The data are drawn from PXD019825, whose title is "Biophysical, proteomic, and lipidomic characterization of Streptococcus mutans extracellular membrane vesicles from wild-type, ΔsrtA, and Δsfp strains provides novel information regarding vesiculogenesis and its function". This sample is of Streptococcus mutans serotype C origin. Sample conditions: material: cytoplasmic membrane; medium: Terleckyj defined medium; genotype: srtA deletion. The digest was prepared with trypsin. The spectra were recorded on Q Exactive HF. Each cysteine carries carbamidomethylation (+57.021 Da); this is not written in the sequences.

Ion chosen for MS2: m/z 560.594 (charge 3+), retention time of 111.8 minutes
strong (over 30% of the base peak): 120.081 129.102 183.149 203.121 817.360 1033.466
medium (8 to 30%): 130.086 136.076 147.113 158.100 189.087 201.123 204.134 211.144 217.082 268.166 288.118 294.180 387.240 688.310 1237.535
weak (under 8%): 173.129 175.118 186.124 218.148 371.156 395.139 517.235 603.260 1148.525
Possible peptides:
1. SEATVDFLESCFFK [0.99]
Mods: only the fixed ones; Elemental formula: C76H110N16O25S; Calculated monoisotopic mass: 1678.7549 Da; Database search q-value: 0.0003; Measured neutral mass: 1678.760 Da; Stretches of unproven order: S1-E2, T4-D6, F7-L8, S10-F12
Fragment matches: 120.081 = immonium F; 817.360 = y(6); 129.102 = y(1)-H2O; 147.113 = y(1); 688.310 = y(5); 130.086 = y(1)-NH3; 217.082 = b(2); 201.123 = int TV; 189.087 = a(2); 294.180 = y(2); 288.118 = b(3); 603.260 = b(6); 395.139 = int SCF; 173.129 = int TV-CO; 371.156 = b(4)-H2O